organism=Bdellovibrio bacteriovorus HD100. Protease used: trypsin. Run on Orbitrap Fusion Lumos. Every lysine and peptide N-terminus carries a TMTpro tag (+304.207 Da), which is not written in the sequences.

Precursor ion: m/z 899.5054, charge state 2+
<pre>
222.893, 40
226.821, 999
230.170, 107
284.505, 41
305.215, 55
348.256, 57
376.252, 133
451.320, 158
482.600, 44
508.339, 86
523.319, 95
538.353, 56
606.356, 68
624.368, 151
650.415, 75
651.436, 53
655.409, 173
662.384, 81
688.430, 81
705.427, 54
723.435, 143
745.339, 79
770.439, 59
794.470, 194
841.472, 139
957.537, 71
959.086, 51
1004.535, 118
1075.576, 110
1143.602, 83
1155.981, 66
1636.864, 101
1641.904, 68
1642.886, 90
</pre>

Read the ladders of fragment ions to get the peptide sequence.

The precursor, m/z 899.5054 with charge state 2+, has neutral mass 1796.996 Da.

The y ions, taken from the C-terminus, build up from water plus a proton (19.018):
y1 451.320: +432.302 = K(+304.21)
y2 508.339: +57.019 = G
y3 655.409: +147.070 = F
y4 770.439: +115.030 = D
y5 841.472: +71.033 = A
y6 1004.535: +163.063 = Y
y7 1075.576: +71.041 = A
From the final y ion to the whole peptide (MH+): 722.43 = a stretch of undetermined residues

For the b series, read from the N-terminus and start from a proton (1.007):
b1 376.252: +375.245 = A with the terminal +304.21
b2 523.319: +147.067 = F
b3 624.368: +101.049 = T
b4 723.435: +99.067 = V
b5 794.470: +71.035 = A
b6 957.537: +163.067 = Y
b ion 1143.602: +186.065 = a gap that could be W, or A + D, or E + G
Interval from the last b ion to the full peptide (MH+ less H2O): 636.39 = a stretch of undetermined residues

The spectrum matches AFTVAYADFGK, whose calculated mass is 1796.996 Da.

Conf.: 0.99
Ions assigned: cleaved tag at 305.215, a1 at 348.256, b1 at 376.252, y1 at 451.320, y2 at 508.339, b2 at 523.319, b3-H2O at 606.356, b3 at 624.368, y3 at 655.409, b4-H2O at 705.427, b4 at 723.435, y4 at 770.439, b5 at 794.470, y5 at 841.472, b6 at 957.537, y6 at 1004.535, y7 at 1075.576, b8 at 1143.602